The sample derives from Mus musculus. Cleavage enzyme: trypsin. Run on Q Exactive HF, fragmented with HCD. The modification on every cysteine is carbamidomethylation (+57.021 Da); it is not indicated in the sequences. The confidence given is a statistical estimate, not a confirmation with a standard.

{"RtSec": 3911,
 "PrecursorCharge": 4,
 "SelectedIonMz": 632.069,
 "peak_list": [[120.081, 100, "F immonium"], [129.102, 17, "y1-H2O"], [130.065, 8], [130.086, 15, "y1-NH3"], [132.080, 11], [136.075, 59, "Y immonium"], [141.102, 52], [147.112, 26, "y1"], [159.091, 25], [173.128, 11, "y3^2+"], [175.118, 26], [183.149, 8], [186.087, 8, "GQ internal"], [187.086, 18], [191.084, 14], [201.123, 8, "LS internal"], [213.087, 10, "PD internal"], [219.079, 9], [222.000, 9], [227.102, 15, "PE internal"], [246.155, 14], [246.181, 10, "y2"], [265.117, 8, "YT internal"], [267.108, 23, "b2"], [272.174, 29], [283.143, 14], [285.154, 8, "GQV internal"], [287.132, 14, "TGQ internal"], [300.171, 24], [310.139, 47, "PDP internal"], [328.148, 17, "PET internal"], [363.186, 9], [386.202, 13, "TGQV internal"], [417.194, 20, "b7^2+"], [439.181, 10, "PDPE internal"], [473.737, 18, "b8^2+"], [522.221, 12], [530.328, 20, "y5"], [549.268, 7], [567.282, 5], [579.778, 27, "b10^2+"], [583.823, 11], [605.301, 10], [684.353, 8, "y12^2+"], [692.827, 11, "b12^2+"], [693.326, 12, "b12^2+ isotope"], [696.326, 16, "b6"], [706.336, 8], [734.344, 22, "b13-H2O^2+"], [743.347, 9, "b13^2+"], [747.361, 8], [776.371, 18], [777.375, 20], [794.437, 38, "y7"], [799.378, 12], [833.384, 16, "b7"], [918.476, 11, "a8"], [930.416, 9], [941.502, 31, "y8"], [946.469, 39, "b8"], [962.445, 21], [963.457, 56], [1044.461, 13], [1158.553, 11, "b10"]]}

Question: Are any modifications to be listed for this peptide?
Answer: No, none.

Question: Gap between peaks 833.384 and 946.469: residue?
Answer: The observed gap, 113.085, agrees with the residue mass of leucine or isoleucine (L/I), 113.084.

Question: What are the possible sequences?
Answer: HELSTQHIPDPETVFYTGQVVK (confident)